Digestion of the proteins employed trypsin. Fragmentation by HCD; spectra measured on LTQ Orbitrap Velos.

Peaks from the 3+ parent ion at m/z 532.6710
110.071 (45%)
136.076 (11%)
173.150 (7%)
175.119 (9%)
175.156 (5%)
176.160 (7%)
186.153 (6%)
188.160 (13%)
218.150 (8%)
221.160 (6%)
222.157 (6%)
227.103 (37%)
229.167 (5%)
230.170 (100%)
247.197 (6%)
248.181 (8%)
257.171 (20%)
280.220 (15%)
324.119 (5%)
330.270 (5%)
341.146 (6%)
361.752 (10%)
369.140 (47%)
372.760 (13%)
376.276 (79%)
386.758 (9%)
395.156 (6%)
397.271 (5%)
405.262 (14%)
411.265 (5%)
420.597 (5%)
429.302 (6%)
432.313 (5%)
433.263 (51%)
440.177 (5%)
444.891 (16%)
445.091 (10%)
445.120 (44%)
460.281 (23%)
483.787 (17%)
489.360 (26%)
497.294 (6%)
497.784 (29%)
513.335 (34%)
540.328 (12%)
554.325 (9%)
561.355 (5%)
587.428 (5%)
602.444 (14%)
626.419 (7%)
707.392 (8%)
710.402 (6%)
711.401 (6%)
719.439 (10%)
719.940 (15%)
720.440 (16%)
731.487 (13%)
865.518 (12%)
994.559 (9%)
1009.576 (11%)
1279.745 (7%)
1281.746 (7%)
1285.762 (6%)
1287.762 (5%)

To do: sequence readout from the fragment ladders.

The precursor's neutral mass is 1594.991 Da, given m/z 532.6710 and charge 3+.

y series, C-terminal residue first, counted from water plus a proton (19.018):
y1 376.276: +357.258 = K(+229.16)
y2 489.360: +113.084 = L/I
y3 602.444: +113.084 = L/I
y4 731.487: +129.043 = E
y6 1009.576: +278.089 = a gap (could be D + Y, or F + M, or M + M(+15.99), in either order)
Last y -> MH+ (whole peptide): 586.42 = K(+229.16) with the terminal +229.16

b ions in order from the N-terminus, measured from a proton (1.007):
b1 587.428: +586.421 = K(+229.16) with the terminal +229.16
b3 865.518: +278.090 = a gap (could be D + Y, or F + M, or M + M(+15.99), in either order)
b4 994.559: +129.041 = E
Gap between the last b ion and the whole peptide (MH+, less water): 583.43 = a gap, not read here

Partial sequence: (+229.16)-K(+229.16)[278.090 Da]ELLK(+229.16). Read L as L or I.

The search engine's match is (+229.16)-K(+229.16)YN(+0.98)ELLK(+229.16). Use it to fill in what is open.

278.090 Da is YN(+0.98), whose residues add up to 278.090.
The whole peptide comes to 1594.990 Da, against 1594.991 measured.

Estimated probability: 98%
Interpreted peaks:
230.170 intact tag
376.276 y1
433.263 b3 2+
497.784 b4 2+
489.360 y2
602.444 y3
731.487 y4
865.518 b3
136.076 imm(Y)
1009.576 y6
554.325 b5 2+
994.559 b4
587.428 b1